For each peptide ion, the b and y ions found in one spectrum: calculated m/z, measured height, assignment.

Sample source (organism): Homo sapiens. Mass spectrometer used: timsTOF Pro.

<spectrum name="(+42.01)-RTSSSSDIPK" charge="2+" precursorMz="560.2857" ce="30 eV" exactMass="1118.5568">
<MZ>387.199 472.277 559.309 646.341 733.373 820.405 921.452</MZ>
<ab>988 834 944 670 593 801 999</ab>
<ion>"b3" "y4" "y5" "y6" "y7" "y8" "y9"</ion>
</spectrum>

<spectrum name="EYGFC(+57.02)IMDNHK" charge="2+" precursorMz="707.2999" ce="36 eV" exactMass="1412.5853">
<MZ>284.172 398.215 497.203 513.242 644.282 657.234 757.366 770.318 901.358 917.397 1121.487 1267.487</MZ>
<ab>385 246 331 296 493 340 999 484 40 748 287 255</ab>
<ion>"y2" "y3" "b4" "y4" "y5" "b5" "y6" "b6" "b7" "y7" "y9" "b10"</ion>
</spectrum>

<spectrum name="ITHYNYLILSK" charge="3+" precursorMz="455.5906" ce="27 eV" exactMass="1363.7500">
<MZ>347.229 352.198 460.313 515.261 573.397 575.816 629.304 736.460 792.367 905.452 1013.567</MZ>
<ab>292 402 601 378 146 349 999 390 227 203 215</ab>
<ion>"y3" "b3" "y4" "b4" "y5" "y9++" "b5" "y6" "b6" "b7" "y8"</ion>
</spectrum>

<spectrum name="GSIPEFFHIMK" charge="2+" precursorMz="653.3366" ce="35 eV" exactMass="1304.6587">
<MZ>278.153 391.237 528.296 631.309 675.365 822.433 951.476 1048.528</MZ>
<ab>999 456 251 137 351 87 196 255</ab>
<ion>"y2" "y3" "y4" "b6" "y5" "y6" "y7" "y8"</ion>
</spectrum>

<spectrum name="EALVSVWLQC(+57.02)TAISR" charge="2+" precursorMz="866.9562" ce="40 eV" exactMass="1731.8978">
<MZ>314.171 446.272 500.271 599.340 707.350 835.409 898.503 948.493 1026.562 1134.572 1233.641 1320.673 1471.761</MZ>
<ab>820 837 699 715 617 885 682 414 634 999 512 439 227</ab>
<ion>"b3" "y4" "b5" "b6" "y6" "y7" "b8" "y8" "b9" "y9" "y10" "y11" "b13"</ion>
</spectrum>

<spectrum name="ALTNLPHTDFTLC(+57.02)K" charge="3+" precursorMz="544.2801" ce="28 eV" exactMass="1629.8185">
<MZ>307.143 420.228 511.242 521.275 559.769 616.311 668.344 673.332 723.856 780.398 783.371 884.418 1021.477 1118.530</MZ>
<ab>630 320 619 358 695 548 809 668 999 293 494 418 282 461</ab>
<ion>"y2" "y3" "y8++" "y4" "y9++" "y10++" "y5" "y11++" "y12++" "y13++" "y6" "y7" "y8" "y9"</ion>
</spectrum>

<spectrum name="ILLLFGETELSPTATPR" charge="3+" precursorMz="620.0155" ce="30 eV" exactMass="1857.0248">
<MZ>227.175 272.172 486.261 545.304 759.894 816.436 872.978</MZ>
<ab>495 467 443 259 999 533 886</ab>
<ion>"b2" "y2" "y9++" "y5" "y14++" "y15++" "y16++"</ion>
</spectrum>

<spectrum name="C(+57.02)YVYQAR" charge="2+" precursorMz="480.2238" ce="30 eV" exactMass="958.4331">
<MZ>324.101 374.215 537.278 636.346 799.410</MZ>
<ab>283 206 793 999 244</ab>
<ion>"b2" "y3" "y4" "y5" "y6"</ion>
</spectrum>

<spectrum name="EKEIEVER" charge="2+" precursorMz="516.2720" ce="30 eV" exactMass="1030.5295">
<MZ>304.162 387.187 403.230 500.271 532.273 645.357 728.383 774.399 902.494</MZ>
<ab>539 366 410 495 999 566 446 731 232</ab>
<ion>"y2" "b3" "y3" "b4" "y4" "y5" "b6" "y6" "y7"</ion>
</spectrum>

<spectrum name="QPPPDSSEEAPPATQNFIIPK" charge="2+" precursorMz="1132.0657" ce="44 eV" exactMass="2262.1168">
<MZ>535.251 617.402 731.445 1038.438 1128.641 1225.694</MZ>
<ab>519 480 550 999 364 728</ab>
<ion>"b5" "y5" "y6" "b10" "y10" "y11"</ion>
</spectrum>

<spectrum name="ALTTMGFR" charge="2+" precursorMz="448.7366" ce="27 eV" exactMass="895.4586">
<MZ>322.187 379.209 510.249 611.297 712.345 722.354 825.429</MZ>
<ab>163 338 675 711 999 202 279</ab>
<ion>"y2" "y3" "y4" "y5" "y6" "b7" "y7"</ion>
</spectrum>